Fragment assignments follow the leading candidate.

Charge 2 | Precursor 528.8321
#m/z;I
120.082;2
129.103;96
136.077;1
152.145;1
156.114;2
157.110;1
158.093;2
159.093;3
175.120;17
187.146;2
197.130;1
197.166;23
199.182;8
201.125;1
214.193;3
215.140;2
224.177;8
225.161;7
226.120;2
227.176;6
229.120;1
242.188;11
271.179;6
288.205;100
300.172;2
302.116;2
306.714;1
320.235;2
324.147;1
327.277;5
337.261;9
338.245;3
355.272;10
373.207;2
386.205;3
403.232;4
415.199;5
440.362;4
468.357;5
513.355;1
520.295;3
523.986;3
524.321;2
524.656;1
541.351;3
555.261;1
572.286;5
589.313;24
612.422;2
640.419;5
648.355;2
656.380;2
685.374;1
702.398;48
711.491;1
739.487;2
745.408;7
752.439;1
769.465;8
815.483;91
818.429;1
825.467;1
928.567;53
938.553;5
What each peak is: y1-H2O (157.110), y1-NH3 (158.093), imm W (159.093), y1 (175.120), internal LI-CO (199.182), internal DI-CO (201.125), a2 (214.193), b2-H2O (224.177), b2-NH3 (225.161), internal LI (227.176), internal DI (229.120), b2 (242.188), y2-NH3 (271.179), y2 (288.205), internal IW (300.172), internal WD (302.116), a3 (327.277), b3-H2O (337.261), b3-NH3 (338.245), b3 (355.272), y3-NH3 (386.205), y3 (403.232), internal IWD (415.199), a4 (440.362), b4 (468.357), y4-NH3 (572.286), y4 (589.313), y5-NH3 (685.374), y5 (702.398), b6-NH3 (752.439), b6 (769.465), y6 (815.483), y7 (928.567)
Rank 1: KLIIWDIR
Conf.: confident, 99%
Modifications: none
Formula: C51H85N13O11
Monoisotopic mass: 1055.6492 Da
Mass error: +0.5 ppm
Matched intensity: 72%
Backbone bonds with an ion: 7 of 7
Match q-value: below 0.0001
Protein match: Eukaryotic translation initiation factor 3 subunit B (LOC113494682, A0A7E5VL21)
Position in protein: 279-286
Protein's organism: Trichoplusia ni
Neutral mass: 1055.650 Da
Order taken from the database: none

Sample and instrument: The sample was taken from Trichoplusia ni. Sample conditions: strain: High Five cells; material: purified recombinant human UBR4/KCMF1/CALM1 complex with copurified insect proteins; extract: HisTrap affinity and size-exclusion purification. The digest was prepared with trypsin. Run on Orbitrap Exploris 480, fragmented with HCD.